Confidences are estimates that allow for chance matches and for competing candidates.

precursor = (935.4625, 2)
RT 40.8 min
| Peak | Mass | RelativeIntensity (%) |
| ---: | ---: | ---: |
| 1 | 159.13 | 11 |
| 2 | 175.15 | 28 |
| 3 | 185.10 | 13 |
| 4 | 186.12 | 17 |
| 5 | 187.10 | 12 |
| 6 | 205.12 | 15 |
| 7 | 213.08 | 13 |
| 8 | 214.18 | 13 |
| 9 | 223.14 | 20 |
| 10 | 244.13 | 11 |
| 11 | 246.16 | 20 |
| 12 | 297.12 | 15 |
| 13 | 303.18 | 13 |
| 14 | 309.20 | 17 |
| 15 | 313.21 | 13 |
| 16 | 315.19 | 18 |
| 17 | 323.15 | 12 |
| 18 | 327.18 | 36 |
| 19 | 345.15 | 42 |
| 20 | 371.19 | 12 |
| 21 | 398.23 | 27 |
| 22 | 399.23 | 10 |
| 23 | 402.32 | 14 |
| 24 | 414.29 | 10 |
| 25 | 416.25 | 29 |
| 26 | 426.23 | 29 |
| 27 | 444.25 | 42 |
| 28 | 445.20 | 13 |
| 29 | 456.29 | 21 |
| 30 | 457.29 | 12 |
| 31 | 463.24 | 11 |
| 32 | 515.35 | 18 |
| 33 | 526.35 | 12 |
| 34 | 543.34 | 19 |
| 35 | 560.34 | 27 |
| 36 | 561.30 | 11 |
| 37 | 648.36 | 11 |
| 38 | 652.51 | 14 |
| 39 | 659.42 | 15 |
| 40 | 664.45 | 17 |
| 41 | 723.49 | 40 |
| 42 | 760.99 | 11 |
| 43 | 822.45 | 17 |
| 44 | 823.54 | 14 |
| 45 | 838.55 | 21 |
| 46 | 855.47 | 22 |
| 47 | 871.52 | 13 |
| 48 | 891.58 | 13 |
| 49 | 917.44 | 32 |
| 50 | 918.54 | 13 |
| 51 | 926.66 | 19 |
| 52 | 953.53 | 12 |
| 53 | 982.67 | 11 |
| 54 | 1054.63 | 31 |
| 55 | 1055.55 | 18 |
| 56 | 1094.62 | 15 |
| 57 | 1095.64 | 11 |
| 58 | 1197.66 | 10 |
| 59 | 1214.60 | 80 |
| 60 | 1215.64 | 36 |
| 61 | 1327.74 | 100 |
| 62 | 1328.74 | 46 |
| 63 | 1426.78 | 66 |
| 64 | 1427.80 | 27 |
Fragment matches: 175.15 y1 +R, 303.18 y2 +Q, 402.32 y3 +V, 515.35 y4 +L, 652.51 y5 +H, 723.49 y6 +A, 838.55 y7 +D, 953.53 y8 +D, 1054.63 y9 +T, 1214.60 y10 +C(+57.02), 1327.74 y11 +L, 664.45 y11^2, 1426.78 y12 +V, 345.15 b3 +ETN, 444.25 b4 +V, 543.34 b5 +V, 917.44 b8 +LC(+57.02)T, 213.08 b2-H2O, 327.18 b3-H2O, 426.23 b4-H2O, 526.35 b5-NH3, 416.25 a4, 926.66 precursor-H2O^2, 445.20 b4 isotope, 918.54 b8 isotope, 1055.55 y9 isotope, 1215.64 y10 isotope, 1328.74 y11 isotope, 1427.80 y12 isotope
Peptide call: ETNVVLC(+57.02)TDDAHLVQR
Reliability: firm
Modified residues: carbamidomethylation on C7
Monoisotopic mass: 1868.9051 Da
Protein: Uncharacterized protein (Tb04.2L9.800, Q581S8)
Species: Trypanosoma brucei
Observed mass: 1868.910 Da

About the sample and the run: The sample was taken from Trypanosoma brucei. Experimental condition: strain: procyclic form 29-13; material: mitochondrial extract; extract: streptavidin pulldown of biotinylated proteins; genotype: RESC8-TurboID, RESC14 RNAi. The digest was prepared with trypsin. Data were collected with HCD fragmentation on Orbitrap Fusion Lumos. Fragment tolerance: 0.5 m/z.